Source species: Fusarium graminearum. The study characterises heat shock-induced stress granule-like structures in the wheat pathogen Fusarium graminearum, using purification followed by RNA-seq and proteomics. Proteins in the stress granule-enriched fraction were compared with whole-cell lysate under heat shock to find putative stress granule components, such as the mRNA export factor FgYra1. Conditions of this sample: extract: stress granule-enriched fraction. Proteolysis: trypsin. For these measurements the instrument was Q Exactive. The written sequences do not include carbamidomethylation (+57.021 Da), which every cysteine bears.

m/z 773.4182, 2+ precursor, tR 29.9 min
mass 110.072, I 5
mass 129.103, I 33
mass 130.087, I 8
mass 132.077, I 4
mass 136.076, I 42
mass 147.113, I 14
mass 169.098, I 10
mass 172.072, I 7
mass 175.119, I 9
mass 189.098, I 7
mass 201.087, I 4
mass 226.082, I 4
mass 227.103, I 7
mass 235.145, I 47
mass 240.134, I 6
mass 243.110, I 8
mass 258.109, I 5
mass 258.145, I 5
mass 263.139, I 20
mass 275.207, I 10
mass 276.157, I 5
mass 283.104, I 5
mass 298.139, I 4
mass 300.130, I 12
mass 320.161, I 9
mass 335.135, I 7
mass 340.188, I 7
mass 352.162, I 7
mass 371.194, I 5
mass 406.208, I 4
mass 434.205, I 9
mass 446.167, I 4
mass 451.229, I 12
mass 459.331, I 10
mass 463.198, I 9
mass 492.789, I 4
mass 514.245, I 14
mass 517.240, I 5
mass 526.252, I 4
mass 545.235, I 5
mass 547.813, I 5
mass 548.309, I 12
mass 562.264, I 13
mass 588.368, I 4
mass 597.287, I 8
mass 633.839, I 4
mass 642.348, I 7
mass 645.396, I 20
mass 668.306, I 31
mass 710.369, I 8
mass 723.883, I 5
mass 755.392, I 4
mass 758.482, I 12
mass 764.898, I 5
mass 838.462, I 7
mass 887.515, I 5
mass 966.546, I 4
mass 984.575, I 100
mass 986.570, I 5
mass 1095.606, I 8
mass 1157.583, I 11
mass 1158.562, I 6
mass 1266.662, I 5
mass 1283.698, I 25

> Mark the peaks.
y1-H2O+ 129.103, y1-NH3+ 130.087, imm Y 136.076, y1+ 147.113, internal-GN 172.072, internal-EA 201.087, internal-PE 227.103, a2+ 235.145, internal-NQ 243.110, internal-GEA 258.109, b2+ 263.139, y2+ 275.207, internal-GNQ 300.130, b3+ 320.161, internal-YGN 335.135, internal-PEI 340.188, internal-IGEA 371.194, a4+ 406.208, b4+ 434.205, y4+ 459.331, internal-YGNQ 463.198, y9++ 492.789, internal-PEIGE 526.252, b5-NH3+ 545.235, y10-H2O++ 547.813, y10-NH3++ 548.309, b5+ 562.264, y5+ 588.368, internal-PEIGEA 597.287, y12-NH3++ 633.839, y12++ 642.348, y6+ 645.396, y13++ 723.883, y7+ 758.482, precursor-NH3++ 764.898, y8+ 887.515, y9+ 984.575, y10-NH3+ 1095.606, b11+ 1158.562, y12-NH3+ 1266.662, y12+ 1283.698

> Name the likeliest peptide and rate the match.
VYGNQPEIGEALKK
Certainty: 99%

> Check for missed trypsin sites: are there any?
The chain stayed uncut after K13, which makes 1.

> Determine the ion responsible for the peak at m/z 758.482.
Peak m/z 758.482 -> y7+: the last 7 residues (IGEALKK), charge 1+.